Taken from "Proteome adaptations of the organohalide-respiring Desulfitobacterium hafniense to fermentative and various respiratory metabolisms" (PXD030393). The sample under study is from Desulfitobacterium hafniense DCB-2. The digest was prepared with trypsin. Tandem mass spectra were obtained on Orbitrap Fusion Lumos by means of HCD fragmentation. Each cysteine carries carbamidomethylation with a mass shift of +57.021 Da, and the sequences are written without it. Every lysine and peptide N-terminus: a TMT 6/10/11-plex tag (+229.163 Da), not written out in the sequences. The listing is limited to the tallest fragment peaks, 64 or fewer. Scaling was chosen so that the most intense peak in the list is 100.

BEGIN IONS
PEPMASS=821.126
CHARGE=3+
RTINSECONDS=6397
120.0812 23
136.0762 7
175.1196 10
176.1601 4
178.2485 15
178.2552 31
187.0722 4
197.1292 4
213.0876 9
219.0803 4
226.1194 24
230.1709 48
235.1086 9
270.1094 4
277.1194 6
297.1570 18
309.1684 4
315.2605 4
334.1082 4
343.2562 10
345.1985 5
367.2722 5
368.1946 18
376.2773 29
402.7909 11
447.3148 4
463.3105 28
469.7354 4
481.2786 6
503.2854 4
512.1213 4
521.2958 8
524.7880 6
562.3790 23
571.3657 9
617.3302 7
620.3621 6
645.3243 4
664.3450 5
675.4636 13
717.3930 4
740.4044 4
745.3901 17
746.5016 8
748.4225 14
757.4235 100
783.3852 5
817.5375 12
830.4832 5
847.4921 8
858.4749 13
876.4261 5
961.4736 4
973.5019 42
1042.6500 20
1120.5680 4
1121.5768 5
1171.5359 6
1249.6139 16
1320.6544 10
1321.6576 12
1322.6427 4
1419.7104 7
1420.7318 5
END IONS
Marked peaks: 120.0812 (F immonium), 230.1709 (whole tag), 297.1570 (int. PQA), 315.2605 (a1), 343.2562 (b1), 368.1946 (int. PQAA), 376.2773 (y1), 463.3105 (y2), 481.2786 (int. PQAAI), 503.2854 (b2), 562.3790 (y3), 571.3657 (y9++), 617.3302 (b3), 675.4636 (y4), 717.3930 (a4), 745.3901 (b4), 746.5016 (y5), 817.5375 (y6), 830.4832 (a5), 858.4749 (b5), 973.5019 (b6), 1042.6500 (y8), 1120.5680 (b7), 1121.5768 (b7 isotope), 1249.6139 (b8), 1320.6544 (b9), 1321.6576 (b9 isotope), 1419.7104 (b10)
Interpretation: LCNQLDFEAVPQAAIVSK (0.99)
Formula: C104[13C]8H183N25[15N]2O32S
Calculated monoisotopic mass: 2460.3452 Da
Taxon: Desulfitobacterium hafniense
Measured neutral mass: 2460.356 Da
Order not shown by the fragments: P11-Q12